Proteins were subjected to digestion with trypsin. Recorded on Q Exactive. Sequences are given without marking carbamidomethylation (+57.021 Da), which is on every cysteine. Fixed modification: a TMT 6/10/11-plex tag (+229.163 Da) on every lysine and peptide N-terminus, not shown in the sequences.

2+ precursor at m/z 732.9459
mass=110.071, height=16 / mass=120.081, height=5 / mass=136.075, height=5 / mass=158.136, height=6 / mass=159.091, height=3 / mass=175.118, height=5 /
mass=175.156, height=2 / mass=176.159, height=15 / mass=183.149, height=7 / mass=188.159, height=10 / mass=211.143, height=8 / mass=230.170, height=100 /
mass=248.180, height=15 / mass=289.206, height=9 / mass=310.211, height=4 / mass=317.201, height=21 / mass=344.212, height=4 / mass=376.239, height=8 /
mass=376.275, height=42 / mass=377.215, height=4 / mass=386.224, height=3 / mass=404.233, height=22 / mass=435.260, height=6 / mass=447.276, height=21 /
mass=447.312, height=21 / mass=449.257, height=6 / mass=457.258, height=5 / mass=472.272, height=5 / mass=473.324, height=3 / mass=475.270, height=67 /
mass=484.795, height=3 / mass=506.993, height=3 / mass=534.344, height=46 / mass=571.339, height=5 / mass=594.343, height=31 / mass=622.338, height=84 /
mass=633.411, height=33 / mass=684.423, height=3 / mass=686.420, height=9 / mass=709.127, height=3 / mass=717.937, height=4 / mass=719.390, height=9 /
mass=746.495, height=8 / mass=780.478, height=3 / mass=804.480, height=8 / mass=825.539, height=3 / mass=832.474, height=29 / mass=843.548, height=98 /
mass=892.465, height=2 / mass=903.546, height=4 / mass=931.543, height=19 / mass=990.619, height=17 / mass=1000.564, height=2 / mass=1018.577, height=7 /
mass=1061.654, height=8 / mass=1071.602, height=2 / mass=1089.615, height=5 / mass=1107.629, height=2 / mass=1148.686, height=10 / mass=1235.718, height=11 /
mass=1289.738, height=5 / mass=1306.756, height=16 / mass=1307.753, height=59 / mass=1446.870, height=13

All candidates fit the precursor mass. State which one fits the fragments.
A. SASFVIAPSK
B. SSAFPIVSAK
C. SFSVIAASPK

Option B. b and y ion matches: 8 for A, 18 for B and 5 for C.

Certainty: confident, 99%
Peak labels: 120.081 = F immonium | 183.149 = int(PI-CO) | 211.143 = int(PI) | 230.170 = intact tag | 289.206 = a1 | 310.211 = int(PIV) | 317.201 = b1 | 376.239 = a2 | 376.275 = y1 | 386.224 = b2-H2O | 404.233 = b2 | 447.276 = a3 | 447.312 = y2 | 457.258 = b3-H2O | 475.270 = b3 | 534.344 = y3 | 594.343 = a4 | 622.338 = b4 | 633.411 = y4 | 719.390 = b5 | 746.495 = y5 | 804.480 = a6 | 825.539 = y6-H2O | 832.474 = b6 | 843.548 = y6 | 903.546 = a7 | 931.543 = b7 | 990.619 = y7 | 1000.564 = b8-H2O | 1018.577 = b8 | 1061.654 = y8 | 1071.602 = b9-H2O | 1089.615 = b9 | 1148.686 = y9